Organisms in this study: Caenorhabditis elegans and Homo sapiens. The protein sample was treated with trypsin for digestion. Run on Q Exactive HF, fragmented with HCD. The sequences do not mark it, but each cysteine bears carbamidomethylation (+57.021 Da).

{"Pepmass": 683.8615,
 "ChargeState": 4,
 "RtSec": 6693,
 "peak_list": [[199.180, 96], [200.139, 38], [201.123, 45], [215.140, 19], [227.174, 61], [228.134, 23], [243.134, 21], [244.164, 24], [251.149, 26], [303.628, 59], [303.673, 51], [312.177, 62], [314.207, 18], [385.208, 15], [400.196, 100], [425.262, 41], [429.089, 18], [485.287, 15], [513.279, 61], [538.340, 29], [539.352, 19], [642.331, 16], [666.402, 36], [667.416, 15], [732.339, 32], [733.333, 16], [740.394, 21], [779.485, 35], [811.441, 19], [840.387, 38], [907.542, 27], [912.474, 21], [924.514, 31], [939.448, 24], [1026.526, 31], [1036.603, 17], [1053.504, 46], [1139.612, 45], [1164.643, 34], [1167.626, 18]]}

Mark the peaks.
{"y2+": 312.177, "b3+": 400.196, "y3+": 425.262, "a4+": 485.287, "b4+": 513.279, "y4+": 538.340, "y5+": 666.402, "y6+": 779.485, "b7+": 840.387, "y7+": 907.542, "b8+": 939.448, "b9+": 1053.504, "y9+": 1164.643}

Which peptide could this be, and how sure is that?
YVHIPDDVNITSTIEQQLQIIHR
P(correct): 0.99
Other candidates: none in contention
Further peaks fit a co-eluting peptide: IILNTAVAEFFK (2+, m/z 683.39): b2+ 227.174, y6+ 740.394, y8+ 912.474, y9+ 1026.526, y10+ 1139.612